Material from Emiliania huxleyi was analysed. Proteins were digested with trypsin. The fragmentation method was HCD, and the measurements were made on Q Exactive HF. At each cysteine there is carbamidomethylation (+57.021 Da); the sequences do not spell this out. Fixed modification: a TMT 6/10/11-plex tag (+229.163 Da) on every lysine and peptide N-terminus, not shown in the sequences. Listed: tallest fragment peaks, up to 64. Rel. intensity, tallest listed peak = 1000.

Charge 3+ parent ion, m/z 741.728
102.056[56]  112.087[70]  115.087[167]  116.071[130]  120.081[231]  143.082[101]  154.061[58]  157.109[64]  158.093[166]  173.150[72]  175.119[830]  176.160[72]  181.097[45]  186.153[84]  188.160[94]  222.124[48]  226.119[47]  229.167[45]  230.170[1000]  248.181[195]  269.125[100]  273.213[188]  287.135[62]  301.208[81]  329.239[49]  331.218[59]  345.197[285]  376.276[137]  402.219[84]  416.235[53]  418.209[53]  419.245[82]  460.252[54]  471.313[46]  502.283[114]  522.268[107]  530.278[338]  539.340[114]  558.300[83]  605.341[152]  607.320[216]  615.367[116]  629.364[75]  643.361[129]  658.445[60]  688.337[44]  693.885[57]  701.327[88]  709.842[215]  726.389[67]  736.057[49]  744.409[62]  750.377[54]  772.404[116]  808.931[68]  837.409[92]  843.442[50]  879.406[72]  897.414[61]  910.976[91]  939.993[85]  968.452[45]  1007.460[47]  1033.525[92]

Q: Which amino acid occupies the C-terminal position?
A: R, arginine.

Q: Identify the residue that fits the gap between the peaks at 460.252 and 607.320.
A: The spacing comes out at 147.068. That corresponds to phenylalanine (F), residue mass 147.068.

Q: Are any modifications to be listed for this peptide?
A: No.

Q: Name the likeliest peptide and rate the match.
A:
1. DGQIEAGKETEFGVER - high, 99%

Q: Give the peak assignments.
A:
y1 175.119
y4 460.252
y5 607.320
y7 837.409
y11^2 726.389
y15^2 939.993
b1 345.197
b2 402.219
b3 530.278
b4 643.361
b5 772.404
b6 843.442
b8^2 629.364
b9^2 693.885
b10^2 744.409
b11^2 808.931
b13^2 910.976
y1-H2O 157.109
y1-NH3 158.093
y2-NH3 287.135
a3 502.283
a4 615.367
precursor-NH3^3 736.057
Imm-E 102.056
Imm-R-NH3 112.087
Imm-F 120.081
tag ion 230.170